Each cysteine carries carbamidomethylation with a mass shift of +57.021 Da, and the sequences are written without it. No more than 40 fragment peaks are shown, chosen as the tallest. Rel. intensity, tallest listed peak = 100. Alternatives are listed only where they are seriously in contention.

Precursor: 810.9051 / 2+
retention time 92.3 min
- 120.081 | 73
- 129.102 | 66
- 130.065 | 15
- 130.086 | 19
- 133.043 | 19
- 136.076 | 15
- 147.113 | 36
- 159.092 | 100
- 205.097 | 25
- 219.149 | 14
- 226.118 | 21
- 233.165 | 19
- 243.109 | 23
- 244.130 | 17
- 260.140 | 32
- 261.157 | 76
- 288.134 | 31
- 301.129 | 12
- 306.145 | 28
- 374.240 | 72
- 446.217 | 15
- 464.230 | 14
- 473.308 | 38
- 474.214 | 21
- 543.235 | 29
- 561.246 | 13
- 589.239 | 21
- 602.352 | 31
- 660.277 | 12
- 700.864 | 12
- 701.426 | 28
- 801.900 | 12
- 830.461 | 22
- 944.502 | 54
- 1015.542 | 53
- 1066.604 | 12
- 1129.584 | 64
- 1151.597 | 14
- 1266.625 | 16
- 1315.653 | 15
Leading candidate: FGTWNANEVEVLNK
Reliability: 99%
Elemental formula: C73H109N19O23
Monoisotopic mass: 1619.7944 Da
Precursor error: +0.8 ppm
Intensity explained: 74%
Backbone bonds with an ion: 11 of 13
Species: Nematostella vectensis
Observed mass: 1619.796 Da
Residues whose order the peaks leave open: F1-G2, E8-V9
Ion assignments:
159.092 W immonium
261.157 y2
120.081 F immonium
374.240 y3
129.102 y1-H2O
1129.584 y10
944.502 y8
1015.542 y9
473.308 y4
147.113 y1
288.134 b3-H2O
602.352 y5
306.145 b3
205.097 b2
830.461 y7
589.239 b5-NH3
474.214 b4-H2O
130.086 y1-NH3
244.130 y2-NH3
1315.653 y11
301.129 int(WN)
660.277 b6-NH3
801.900 p-H2O²⁺

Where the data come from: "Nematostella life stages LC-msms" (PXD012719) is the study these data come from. Material from Nematostella vectensis was analysed. The proteins had been digested by trypsin. Instrument used: Q Exactive. Fragmentation used: HCD.